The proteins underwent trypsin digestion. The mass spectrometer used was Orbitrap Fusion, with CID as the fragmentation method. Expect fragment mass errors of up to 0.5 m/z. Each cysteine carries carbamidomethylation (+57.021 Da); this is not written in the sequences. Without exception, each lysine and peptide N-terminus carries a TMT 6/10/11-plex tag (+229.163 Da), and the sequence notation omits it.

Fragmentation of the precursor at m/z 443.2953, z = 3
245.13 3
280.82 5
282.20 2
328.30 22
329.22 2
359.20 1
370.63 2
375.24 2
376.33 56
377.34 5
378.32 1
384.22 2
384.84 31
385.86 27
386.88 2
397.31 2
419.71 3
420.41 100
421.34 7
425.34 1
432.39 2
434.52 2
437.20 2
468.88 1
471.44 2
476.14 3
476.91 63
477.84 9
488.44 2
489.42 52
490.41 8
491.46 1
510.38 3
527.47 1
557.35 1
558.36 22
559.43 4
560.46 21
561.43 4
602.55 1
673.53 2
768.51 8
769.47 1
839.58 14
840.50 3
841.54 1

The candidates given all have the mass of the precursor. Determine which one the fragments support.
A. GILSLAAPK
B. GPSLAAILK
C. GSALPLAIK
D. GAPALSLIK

Chosen: C (GSALPLAIK).

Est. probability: 0.98
Matched peaks: 245.13 [y2++], 280.82 [y3++], 328.30 [b5++], 376.33 [y1+], 377.34 [y1+ isotope], 384.84 [b6++], 420.41 [b7++], 476.91 [b8++], 489.42 [y2+], 490.41 [y2+ isotope], 558.36 [b4+], 559.43 [b4+ isotope], 560.46 [y3+], 561.43 [y3+ isotope], 673.53 [y4+], 768.51 [b6+], 769.47 [b6+ isotope], 839.58 [b7+], 840.50 [b7+ isotope]